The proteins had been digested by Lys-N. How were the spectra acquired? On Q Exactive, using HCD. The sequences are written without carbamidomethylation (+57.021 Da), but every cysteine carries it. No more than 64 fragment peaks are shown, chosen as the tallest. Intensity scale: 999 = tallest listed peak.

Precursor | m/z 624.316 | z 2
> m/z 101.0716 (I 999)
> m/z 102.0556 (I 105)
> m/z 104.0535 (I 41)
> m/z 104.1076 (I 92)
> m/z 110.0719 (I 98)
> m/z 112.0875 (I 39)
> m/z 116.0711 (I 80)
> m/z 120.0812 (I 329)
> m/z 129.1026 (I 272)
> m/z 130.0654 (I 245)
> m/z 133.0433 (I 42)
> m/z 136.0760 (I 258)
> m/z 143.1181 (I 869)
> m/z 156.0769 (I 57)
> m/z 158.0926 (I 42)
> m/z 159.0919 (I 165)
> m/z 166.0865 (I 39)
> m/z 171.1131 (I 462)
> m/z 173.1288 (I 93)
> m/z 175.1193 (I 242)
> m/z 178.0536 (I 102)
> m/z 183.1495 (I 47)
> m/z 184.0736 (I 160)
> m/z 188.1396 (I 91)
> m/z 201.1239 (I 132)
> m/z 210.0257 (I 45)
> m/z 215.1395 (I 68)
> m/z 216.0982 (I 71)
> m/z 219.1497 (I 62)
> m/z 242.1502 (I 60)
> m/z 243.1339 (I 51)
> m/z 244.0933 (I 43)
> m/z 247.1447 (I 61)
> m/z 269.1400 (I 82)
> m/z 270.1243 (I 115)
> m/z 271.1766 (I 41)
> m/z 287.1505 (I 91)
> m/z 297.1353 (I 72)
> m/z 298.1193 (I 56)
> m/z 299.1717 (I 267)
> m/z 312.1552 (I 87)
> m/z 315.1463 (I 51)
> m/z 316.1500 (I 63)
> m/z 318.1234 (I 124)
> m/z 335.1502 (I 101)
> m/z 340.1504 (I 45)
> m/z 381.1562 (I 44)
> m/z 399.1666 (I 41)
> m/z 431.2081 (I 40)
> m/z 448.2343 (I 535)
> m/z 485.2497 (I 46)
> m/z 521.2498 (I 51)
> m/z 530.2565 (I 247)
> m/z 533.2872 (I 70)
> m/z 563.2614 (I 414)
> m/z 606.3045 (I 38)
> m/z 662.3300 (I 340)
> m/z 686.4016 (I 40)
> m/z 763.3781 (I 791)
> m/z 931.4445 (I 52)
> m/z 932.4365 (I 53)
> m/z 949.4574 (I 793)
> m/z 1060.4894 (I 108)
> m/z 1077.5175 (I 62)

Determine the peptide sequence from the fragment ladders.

Charge 2+ and m/z 624.316 put the neutral mass of the precursor at 1246.617 Da.

y ladder as read from the C-terminus, with water plus a proton (19.018) as the base:
y1 175.1193: +156.1015 = R
y2 335.1502: +160.0309 = C(+57.02)
y3 448.2343: +113.0841 = L/I
y4 563.2614: +115.0271 = D
y5 662.3300: +99.0686 = V
y6 763.3781: +101.0481 = T
y7 949.4574: +186.0793 = W
y8 1077.5175: +128.0601 = Q
What remains between the final y ion and the whole peptide (MH+)? 170.11 = possibly A + V, or G + L/I (order not shown)

b series from the N-terminal end, starting value H+ (1.007):
b2 171.1131: +170.1058 = possibly A + V, or G + L/I (order not shown)
b3 299.1717: +128.0586 = Q
b4 485.2497: +186.0780 = W

These singly charged ions give only part of the sequence: <170.1058>QWTVDLCR. L is written for L/I.

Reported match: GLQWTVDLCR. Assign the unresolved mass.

Gap 170.1058 -> GL (170.106)
Peptide mass: 1246.613 Da (calculated).

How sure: almost certain
Fragment assignments:
imm Q: 101.0716
imm R-NH3: 112.0875
imm C(cam): 133.0433
a2: 143.1181
y1-NH3: 158.0926
imm W: 159.0919
b2: 171.1131
internal TV-CO: 173.1288
y1: 175.1193
internal TV: 201.1239
internal LQ: 242.1502
a3: 271.1766
internal QW-CO: 287.1505
b3: 299.1717
internal QW: 315.1463
internal TVD: 316.1500
y2-NH3: 318.1234
y2: 335.1502
y3-NH3: 431.2081
y3: 448.2343
b4: 485.2497
y8-H2O^2: 530.2565
y4: 563.2614
y5: 662.3300
y6: 763.3781
y7-H2O: 931.4445
y7-NH3: 932.4365
y7: 949.4574
y8-NH3: 1060.4894
y8: 1077.5175